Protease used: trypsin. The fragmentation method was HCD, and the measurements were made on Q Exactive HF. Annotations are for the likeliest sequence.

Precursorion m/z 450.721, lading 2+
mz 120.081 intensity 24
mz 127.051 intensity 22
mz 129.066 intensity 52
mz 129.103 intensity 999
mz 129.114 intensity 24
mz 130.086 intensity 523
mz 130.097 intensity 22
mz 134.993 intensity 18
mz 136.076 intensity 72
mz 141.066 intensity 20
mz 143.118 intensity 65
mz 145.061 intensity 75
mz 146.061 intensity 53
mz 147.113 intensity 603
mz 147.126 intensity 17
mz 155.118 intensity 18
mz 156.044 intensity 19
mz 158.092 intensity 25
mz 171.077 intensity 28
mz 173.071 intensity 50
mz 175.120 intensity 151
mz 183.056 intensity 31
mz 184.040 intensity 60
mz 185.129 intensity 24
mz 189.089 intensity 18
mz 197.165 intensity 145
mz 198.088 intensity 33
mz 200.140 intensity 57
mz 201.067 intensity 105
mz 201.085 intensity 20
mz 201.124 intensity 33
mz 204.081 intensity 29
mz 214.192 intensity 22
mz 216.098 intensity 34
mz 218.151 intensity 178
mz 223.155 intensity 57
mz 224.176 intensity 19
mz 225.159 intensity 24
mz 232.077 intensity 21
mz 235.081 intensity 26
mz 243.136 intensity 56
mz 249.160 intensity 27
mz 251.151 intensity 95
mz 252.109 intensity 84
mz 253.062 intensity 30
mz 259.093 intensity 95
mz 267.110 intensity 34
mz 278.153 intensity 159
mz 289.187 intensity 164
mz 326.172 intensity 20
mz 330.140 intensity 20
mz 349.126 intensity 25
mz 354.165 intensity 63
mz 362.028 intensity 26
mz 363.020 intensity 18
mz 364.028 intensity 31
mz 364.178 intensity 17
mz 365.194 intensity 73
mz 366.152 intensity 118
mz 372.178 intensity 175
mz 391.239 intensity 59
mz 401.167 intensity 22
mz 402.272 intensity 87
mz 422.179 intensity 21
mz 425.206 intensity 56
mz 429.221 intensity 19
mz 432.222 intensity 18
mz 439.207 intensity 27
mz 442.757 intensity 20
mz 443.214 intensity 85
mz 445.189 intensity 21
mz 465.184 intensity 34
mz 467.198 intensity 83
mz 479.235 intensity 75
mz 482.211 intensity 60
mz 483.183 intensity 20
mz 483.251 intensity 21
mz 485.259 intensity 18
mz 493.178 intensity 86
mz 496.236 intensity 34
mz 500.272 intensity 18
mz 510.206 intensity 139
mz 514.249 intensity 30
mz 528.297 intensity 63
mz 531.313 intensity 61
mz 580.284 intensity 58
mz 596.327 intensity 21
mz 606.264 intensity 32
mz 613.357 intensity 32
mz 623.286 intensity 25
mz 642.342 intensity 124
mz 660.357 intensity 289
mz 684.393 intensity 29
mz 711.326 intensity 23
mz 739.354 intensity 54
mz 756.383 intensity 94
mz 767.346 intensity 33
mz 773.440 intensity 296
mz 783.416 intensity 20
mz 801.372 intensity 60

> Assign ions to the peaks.
147.113 y1
278.153 y2
391.239 y3
528.297 y4
642.342 y5
756.383 y6
145.061 b1
510.206 b4
623.286 b5
129.103 y1-H2O
130.086 y1-NH3
739.354 y6-NH3
493.178 b4-NH3
606.264 b5-NH3
482.211 a4
365.194 int(NHI)
366.152 int(NNH)
479.235 int(NNHI)
496.236 int(NHIM)

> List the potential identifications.
(carb)-TNNHIMK, 90%

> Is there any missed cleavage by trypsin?
No site was missed.